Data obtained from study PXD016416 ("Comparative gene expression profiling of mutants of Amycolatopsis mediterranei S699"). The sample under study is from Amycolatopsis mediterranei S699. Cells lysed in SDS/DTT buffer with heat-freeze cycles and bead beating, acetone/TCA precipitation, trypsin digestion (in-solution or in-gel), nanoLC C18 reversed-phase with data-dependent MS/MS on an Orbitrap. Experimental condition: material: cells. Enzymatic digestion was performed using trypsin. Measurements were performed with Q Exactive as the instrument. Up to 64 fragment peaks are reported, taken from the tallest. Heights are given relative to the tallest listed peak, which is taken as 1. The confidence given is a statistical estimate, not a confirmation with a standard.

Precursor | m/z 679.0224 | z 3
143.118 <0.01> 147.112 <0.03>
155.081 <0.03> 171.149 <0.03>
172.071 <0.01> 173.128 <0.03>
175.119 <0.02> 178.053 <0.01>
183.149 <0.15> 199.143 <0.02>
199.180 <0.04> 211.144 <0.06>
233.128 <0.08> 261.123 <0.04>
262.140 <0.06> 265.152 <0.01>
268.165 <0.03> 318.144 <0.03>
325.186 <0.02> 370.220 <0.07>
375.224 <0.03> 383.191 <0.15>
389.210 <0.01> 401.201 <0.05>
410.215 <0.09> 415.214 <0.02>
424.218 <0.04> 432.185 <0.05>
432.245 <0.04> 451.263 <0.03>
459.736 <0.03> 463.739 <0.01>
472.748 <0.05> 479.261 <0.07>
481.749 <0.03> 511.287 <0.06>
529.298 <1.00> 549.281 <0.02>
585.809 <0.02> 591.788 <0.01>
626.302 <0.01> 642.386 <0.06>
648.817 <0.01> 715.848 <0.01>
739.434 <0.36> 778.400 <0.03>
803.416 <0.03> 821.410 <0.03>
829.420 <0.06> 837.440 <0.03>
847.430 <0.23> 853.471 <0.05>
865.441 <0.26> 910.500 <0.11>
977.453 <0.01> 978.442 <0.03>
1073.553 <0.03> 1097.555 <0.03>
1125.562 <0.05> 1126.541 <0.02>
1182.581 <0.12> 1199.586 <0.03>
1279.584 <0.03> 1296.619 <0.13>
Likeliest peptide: LLDHPTTSPYGNPIPGLDK
Match probability: 0.99
Modified residues: none | Precursor error: +1.6 ppm | Matched intensity: 87% | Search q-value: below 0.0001 | From protein: Mn-dependent transcriptional regulator (RAM_12290, A0A9R0U7T5) | Residues: 128-146 | Protein's organism: Amycolatopsis mediterranei | Order taken from the database: L1-D3, P5-T7
Ions assigned:
- 147.112: y1+
- 155.081: internal PG
- 172.071: internal GN
- 183.149: internal PI-CO
- 199.180: a2+
- 211.144: internal PI
- 233.128: internal PY-CO
- 261.123: internal PY
- 262.140: y2+
- 265.152: y5++
- 268.165: internal IPG
- 318.144: internal PYG
- 325.186: internal NPI
- 370.220: y7++
- 375.224: y3+
- 383.191: internal PGLD
- 415.214: y4-NH3+
- 424.218: b8-H2O++
- 432.185: internal PYGN
- 432.245: y4+
- 451.263: a4+
- 472.748: b9-H2O++
- 479.261: b4+
- 481.749: b9++
- 511.287: y5-H2O+
- 529.298: y5+
- 585.809: y11++
- 591.788: b11++
- 642.386: y6+
- 648.817: b12++
- 739.434: y7+
- 778.400: b7+
- 837.440: a8+
- 847.430: y16++
- 853.471: y8+
- 865.441: b8+
- 910.500: y9+
- 1073.553: y10+
- 1097.555: a10+
- 1125.562: b10+
- 1182.581: b11+
- 1279.584: b12-NH3+
- 1296.619: b12+